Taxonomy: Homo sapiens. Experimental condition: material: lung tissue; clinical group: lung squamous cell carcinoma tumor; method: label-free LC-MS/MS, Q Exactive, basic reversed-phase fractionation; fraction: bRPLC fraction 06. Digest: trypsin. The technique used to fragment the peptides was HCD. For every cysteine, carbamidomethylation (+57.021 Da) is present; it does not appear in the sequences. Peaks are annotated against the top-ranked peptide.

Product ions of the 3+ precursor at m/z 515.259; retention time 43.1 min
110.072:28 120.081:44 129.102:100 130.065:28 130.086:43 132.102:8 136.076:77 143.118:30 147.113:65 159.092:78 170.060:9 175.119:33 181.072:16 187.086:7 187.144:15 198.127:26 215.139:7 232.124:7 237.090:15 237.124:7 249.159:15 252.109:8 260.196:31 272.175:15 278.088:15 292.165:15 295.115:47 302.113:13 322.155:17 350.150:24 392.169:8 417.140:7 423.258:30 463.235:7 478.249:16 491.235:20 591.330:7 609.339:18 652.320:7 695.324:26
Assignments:
147.11	y1 +K
260.20	y2 +L
423.26	y3 +Y
609.34	y4 +W
292.17	b2 +KY
478.25	b3 +W
591.33	b4 +L
129.10	y1-H2O
130.09	y1-NH3
417.14	internal DDW
463.24	internal YWL
136.08	immonium Y
159.09	immonium W
First choice: KYWLNDDWYLK [99%]
Modifications: none | Molecular formula: C76H102N16O19 | Intensity explained: 50% | Bond coverage: 7 of 10 | Protein: Polyunsaturated fatty acid 5-lipoxygenase (ALOX5, P09917) | Species: Homo sapiens | Precursor neutral mass: 1542.755 Da